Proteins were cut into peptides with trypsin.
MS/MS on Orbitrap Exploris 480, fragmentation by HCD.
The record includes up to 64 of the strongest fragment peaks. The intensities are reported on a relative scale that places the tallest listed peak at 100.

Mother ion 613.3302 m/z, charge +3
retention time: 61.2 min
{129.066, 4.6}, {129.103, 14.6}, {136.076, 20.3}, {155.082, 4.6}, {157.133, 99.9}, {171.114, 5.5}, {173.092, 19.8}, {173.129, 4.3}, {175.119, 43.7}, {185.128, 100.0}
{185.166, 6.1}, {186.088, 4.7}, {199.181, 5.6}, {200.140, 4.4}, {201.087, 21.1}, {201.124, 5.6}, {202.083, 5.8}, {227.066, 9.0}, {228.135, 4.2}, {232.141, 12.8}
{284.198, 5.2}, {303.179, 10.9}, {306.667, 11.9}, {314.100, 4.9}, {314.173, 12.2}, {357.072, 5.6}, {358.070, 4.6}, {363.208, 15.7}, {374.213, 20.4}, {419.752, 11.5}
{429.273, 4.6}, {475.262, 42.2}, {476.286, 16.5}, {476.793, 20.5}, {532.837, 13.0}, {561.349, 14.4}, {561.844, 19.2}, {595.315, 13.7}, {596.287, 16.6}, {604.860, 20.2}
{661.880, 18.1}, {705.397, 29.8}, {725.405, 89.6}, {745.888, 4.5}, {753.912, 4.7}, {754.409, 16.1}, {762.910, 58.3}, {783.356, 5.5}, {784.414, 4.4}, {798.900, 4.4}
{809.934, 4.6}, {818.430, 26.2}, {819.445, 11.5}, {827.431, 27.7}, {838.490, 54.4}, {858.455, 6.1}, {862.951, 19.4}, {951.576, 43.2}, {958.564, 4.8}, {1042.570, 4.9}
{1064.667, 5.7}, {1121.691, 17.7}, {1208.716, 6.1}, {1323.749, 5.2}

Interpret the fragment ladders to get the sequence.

Neutral precursor mass: 1836.969 Da, from m/z 613.3302 at charge 3+.

Series: y; read from: C-terminus; start: water plus a proton (19.018):
y1 175.119: +156.101 = R
y2 232.141: +57.022 = G
y3 303.179: +71.038 = A
y4 374.213: +71.034 = A
y5 475.262: +101.049 = T
y7 725.405: +250.143 = possibly H + L/I (order not shown)
y8 838.490: +113.085 = L/I
y9 951.576: +113.086 = L/I
y10 1064.667: +113.091 = L/I
y11 1121.691: +57.024 = G
y12 1208.716: +87.025 = S
Remainder from the last y ion to MH+: 629.26 = an unresolved gap

Series: b; read from: N-terminus; start: a proton (1.007):
b2 185.128: +184.121 = possibly A + L/I (order not shown)
b3 314.173: +129.045 = E

Given the precursor mass, the b ion at 314.173 and the y ion at 1208.716 break bonds that are 316.09 apart: an unresolved gap

So far the sequence reads [gap 184.121]E[gap 316.09]SGLLL[gap 250.143]TAAGR, with masses in place of the unread parts. Leu and Ile weigh the same, so both are written L.

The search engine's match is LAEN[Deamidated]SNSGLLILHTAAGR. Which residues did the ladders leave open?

- LA: calculated 184.121, observed 184.121
- N[Deamidated]SN: calculated 316.102, observed 316.09
- LH: calculated 250.143, observed 250.143
The peptide's calculated mass is 1836.969 Da.

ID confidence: very strong
Peak labels:
- internal AG, 129.066
- internal TA-H2O, 155.082
- a(2), 157.133
- internal GL, 171.114
- internal TA, 173.092
- y(1), 175.119
- b(2), 185.128
- internal AE, 201.087
- internal SN, 202.083
- y(2), 232.141
- internal GLL, 284.198
- y(3), 303.179
- y(6) 2+, 306.667
- b(3), 314.173
- y(7) 2+, 363.208
- y(4), 374.213
- y(8) 2+, 419.752
- y(5), 475.262
- y(9) 2+, 476.286
- y(10) 2+, 532.837
- y(11) 2+, 561.349
- y(12) 2+, 604.860
- y(13) 2+, 661.880
- y(14) 2+, 705.397
- y(7), 725.405
- y(15)-H2O 2+, 753.912
- y(15)-NH3 2+, 754.409
- y(15) 2+, 762.910
- y(16)-H2O 2+, 818.430
- y(16) 2+, 827.431
- y(8), 838.490
- y(17) 2+, 862.951
- y(9), 951.576
- y(10), 1064.667
- y(11), 1121.691
- y(12), 1208.716